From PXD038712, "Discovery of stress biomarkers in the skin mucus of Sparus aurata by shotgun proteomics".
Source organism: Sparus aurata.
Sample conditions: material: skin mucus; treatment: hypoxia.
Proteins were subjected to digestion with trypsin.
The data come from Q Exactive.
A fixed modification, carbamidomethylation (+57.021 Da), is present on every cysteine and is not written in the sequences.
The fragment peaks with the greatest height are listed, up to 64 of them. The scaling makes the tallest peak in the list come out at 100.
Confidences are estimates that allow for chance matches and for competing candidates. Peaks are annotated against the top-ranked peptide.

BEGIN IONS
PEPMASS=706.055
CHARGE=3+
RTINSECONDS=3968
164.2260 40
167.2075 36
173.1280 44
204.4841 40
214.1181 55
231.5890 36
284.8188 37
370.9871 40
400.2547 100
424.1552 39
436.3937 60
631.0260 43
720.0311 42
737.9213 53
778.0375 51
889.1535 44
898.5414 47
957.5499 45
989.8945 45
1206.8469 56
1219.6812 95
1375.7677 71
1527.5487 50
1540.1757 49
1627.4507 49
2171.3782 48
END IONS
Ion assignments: y4 (400.2547), y8 (898.5414), y11 (1219.6812), y13 (1375.7677), y14²⁺ (737.9213), b2 (214.1181)
Peptide call: VNNNSLVGVGYTQTLRPGVK
Confidence in the match: 90%
Share of listed intensity explained: 32%
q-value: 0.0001
Protein match: Non-selective voltage-gated ion channel VDAC2 (VDAC2, A0A671X7H7)
Location: 243-262
Taxon: Sparus aurata
Residues the ladder does not order: V1-N2, N3-L6, G8-V9, G10-T12, Q13-R16, P17-K20